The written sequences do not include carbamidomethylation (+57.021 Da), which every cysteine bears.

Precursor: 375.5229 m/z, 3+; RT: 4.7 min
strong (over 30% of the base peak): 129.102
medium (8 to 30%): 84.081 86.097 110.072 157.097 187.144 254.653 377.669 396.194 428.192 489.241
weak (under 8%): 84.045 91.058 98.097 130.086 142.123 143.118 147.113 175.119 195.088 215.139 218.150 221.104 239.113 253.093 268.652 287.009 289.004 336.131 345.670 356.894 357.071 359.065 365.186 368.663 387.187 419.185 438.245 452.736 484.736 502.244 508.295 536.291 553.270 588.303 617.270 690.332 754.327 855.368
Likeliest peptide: GVITHDHM[+15.9949]AK
Certainty: secure
Precursor mass error: +2.2 ppm; Bond coverage: 8 of 9; Protein match: Adenosylhomocysteinase (ahcY, Q1CY84)
Interpreted peaks:
147.113: y1
218.150: y2
365.186: y3
502.244: y4
617.270: y5
754.327: y6
377.669: y6(2+)
428.192: y7(2+)
484.736: y8(2+)
157.097: b2
130.086: y1-17
438.245: y4-64
553.270: y5-64
690.332: y6-64
345.670: y6-64(2+)
368.663: y6-18(2+)
396.194: y7-64(2+)
419.185: y7-18(2+)
452.736: y8-64(2+)
129.102: a2
187.144: int IT-28
215.139: int IT
221.104: int TH-18
239.113: int TH
253.093: int HD
84.081: imm(K-17)
86.097: imm(L/I)
110.072: imm(H)

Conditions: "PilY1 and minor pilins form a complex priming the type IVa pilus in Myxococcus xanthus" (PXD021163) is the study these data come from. Sample from Myxococcus xanthus DK 1622. The study asks how PilY1 and four minor pilins contribute to type IVa pilus extension in Myxococcus xanthus. Label-free proteomics was used on whole-cell extracts of cells grown on CTT agar and on pull-downs of tagged PilY1.3 or PilW3 against tagged GFP controls, to find interaction partners within the pilus machine. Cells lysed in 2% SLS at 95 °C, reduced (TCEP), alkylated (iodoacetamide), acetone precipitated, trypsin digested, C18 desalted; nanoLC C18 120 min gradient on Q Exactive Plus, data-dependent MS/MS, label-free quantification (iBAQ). Experimental condition: strain: DK1622 derivative. Proteolysis was carried out with trypsin.